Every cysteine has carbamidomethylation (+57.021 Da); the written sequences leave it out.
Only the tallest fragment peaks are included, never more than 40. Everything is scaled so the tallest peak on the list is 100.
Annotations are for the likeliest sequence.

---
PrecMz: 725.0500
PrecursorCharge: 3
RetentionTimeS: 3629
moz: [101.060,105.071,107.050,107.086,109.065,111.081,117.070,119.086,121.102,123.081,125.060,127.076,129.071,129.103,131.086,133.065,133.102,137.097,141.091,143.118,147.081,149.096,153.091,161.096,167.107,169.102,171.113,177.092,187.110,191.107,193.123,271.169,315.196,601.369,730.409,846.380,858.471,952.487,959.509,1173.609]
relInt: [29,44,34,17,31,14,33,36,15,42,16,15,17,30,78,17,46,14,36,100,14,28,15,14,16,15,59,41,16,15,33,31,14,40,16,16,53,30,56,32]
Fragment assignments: 143.118 [a2], 171.113 [b2], 601.369 [y5], 730.409 [y6], 858.471 [y8], 952.487 [y18²⁺], 959.509 [y9], 1173.609 [y11]
Putative IDs:
  GLVSSDELAKDVTGAEALLER, probability 0.90
Theoretical neutral mass: 2172.1274 Da | Mass error: +0.4 ppm | Backbone bonds with an ion: 7 of 20 | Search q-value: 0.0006 | Protein: Spectrin alpha chain, non-erythrocytic 1 (SPTAN1, Q13813) | Neutral mass: 2172.128 Da | Order not shown by the fragments: G1-L2, S4-K10, D11-V12, G14-A15, A17-R21

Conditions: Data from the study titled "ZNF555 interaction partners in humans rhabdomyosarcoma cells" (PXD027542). The sample material stems from Homo sapiens. Sample conditions: strain: TE671; material: nuclear extract; health: rhabdomyosarcoma; genotype: control without bait; treatment: anti-FLAG pull-down; extract: anti-FLAG immunopurified eluate. Digestion was done with trypsin. Instrument and fragmentation method: Q Exactive HF, HCD.